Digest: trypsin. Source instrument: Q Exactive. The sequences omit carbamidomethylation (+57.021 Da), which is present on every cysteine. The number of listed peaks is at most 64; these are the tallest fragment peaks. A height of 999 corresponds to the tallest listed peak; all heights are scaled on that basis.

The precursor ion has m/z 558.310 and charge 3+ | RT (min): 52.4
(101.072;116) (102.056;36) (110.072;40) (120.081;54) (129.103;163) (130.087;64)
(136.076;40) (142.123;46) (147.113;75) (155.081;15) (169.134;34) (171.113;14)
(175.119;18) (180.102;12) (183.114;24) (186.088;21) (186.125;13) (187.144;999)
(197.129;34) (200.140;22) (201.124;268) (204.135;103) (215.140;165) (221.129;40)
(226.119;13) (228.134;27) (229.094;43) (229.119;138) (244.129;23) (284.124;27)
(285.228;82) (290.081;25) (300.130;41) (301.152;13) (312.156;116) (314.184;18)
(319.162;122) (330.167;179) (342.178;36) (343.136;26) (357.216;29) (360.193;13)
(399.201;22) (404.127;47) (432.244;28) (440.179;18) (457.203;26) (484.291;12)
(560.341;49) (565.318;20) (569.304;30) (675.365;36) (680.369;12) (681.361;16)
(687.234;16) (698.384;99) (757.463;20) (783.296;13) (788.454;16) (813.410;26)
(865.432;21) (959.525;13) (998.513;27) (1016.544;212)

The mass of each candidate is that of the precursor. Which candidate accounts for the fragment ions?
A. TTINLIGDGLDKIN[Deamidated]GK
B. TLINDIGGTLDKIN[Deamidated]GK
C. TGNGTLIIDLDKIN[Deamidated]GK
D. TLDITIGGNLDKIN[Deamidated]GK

Option D. In terms of matched b and y ions, the counts are 7 for A, 8 for B, 9 for C and 12 for D.

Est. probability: 0.99
Peak identities:
187.144	a2
201.124	internal LD-CO
1016.544	y10
330.167	b3
215.140	b2
129.103	y1-H2O
229.119	internal LD
319.162	y3
312.156	b3-H2O
204.135	y2
147.113	y1
130.087	y1-NH3
560.341	y5
229.094	internal GGN
675.365	y6
342.178	internal IGGN
197.129	b2-H2O
357.216	internal LDK
432.244	y4
228.134	internal NL
244.129	internal DK
200.140	internal NL-CO
565.318	y11²⁺
788.454	y7
171.113	internal IG
959.525	y9
301.152	y3-H2O
186.125	y2-H2O